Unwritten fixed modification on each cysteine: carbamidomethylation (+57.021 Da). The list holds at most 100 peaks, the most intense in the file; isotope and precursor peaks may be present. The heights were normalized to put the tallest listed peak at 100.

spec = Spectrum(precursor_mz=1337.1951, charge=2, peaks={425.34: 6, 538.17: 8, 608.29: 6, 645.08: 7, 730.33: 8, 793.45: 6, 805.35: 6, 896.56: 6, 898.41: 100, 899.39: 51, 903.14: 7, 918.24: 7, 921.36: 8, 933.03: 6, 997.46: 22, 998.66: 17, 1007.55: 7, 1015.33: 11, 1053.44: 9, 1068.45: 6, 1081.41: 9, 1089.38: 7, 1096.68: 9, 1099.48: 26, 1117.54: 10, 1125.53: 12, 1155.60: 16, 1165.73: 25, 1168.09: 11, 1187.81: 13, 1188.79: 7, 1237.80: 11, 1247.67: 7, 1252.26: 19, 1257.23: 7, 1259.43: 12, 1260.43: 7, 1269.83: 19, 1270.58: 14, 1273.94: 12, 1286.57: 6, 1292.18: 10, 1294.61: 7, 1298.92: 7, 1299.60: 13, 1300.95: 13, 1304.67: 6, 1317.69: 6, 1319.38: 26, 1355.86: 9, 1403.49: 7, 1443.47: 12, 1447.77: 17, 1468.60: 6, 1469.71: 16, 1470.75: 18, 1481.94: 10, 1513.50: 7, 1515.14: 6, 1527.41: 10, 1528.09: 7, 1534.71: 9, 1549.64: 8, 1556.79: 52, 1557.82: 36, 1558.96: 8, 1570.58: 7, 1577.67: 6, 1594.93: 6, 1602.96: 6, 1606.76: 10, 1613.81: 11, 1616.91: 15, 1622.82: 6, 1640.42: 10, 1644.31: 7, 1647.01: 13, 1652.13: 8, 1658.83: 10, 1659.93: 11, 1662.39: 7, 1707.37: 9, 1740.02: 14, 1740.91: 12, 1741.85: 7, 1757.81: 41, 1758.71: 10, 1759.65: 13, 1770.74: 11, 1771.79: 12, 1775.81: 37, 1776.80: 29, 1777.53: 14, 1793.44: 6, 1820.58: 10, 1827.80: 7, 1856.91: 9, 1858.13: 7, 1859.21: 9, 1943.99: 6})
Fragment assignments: 730.33 -> y_7; 898.41 -> y_9; 997.46 -> y_10; 1068.45 -> y_11; 1155.60 -> y_12; 1469.71 -> y_15; 1556.79 -> y_16; 1770.74 -> y_18; 1286.57 -> y_25^2+; 1117.54 -> b_10; 1775.81 -> b_17; 1943.99 -> b_19; 1099.48 -> b_10-H2O; 1658.83 -> b_16-H2O; 1757.81 -> b_17-H2O; 1577.67 -> a_15; 899.39 -> y_9 iso1; 1470.75 -> y_15 iso1; 1557.82 -> y_16 iso1; 1659.93 -> b_16-H2O iso1; 1758.71 -> b_17-H2O iso1; 1771.79 -> y_18 iso1; 1776.80 -> b_17 iso1
Possible sequences:
- TSEIEEITTISSLNSAVPANGLEVAK, high, 90%
Modified residues: none
Share of listed intensity explained: 42%
Protein's organism: Ceratopteris richardii
Order taken from the database: S2-T8, T9-I10, S12-N14, P18-A19, N20-K26

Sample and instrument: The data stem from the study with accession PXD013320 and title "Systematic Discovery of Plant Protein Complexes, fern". The sample is from Ceratopteris richardii. Sample details: run type: fraction series; material: frond extract; extract: native extract, size exclusion chromatography. The proteins were cleaved with trypsin. These spectra were measured on Orbitrap Fusion. Fragment tolerance: 0.5 m/z.